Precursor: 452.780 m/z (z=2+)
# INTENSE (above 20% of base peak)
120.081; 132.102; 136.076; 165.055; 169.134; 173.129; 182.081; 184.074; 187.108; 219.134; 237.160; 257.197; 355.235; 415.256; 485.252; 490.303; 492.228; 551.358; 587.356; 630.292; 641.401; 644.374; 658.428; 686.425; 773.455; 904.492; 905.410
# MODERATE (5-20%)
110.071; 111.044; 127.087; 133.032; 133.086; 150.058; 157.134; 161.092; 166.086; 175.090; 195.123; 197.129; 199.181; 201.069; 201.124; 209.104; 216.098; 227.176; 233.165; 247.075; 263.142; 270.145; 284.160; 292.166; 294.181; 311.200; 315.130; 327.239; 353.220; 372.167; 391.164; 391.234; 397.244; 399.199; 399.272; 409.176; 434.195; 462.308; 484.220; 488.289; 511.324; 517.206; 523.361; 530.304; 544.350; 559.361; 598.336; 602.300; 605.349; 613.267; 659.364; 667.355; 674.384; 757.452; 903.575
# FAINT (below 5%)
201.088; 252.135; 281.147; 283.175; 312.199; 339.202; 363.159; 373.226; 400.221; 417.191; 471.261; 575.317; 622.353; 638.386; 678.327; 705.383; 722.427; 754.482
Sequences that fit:
#1 YKVVPVSL, probability 99%
Chemical formula: C44H73N9O11
Cleavages seen: 6 of 7
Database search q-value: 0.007
Residues whose order the peaks leave open: Y1-K2
Fragment assignments: 132.102: y1, 136.076: immonium Y, 201.124: y2-H2O, 219.134: y2, 284.160: int(PVS), 292.166: b2, 294.181: b5++, 327.239: int(KVV), 373.226: b3-H2O, 391.234: b3, 397.244: y4-H2O, 415.256: y4, 462.308: a4, 490.303: b4, 559.361: a5, 587.356: b5, 658.428: a6, 686.425: b6, 773.455: b7

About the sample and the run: This one is from Homo sapiens. Sample conditions: material: primary tumor tissue (colon); clinical group: colorectal adenocarcinoma; extract: HLA class I peptides (W6/32 immunoprecipitation). No enzymatic digestion preceded the measurement of these peptides. The mass spectrometer used for acquisition was Orbitrap Ascend.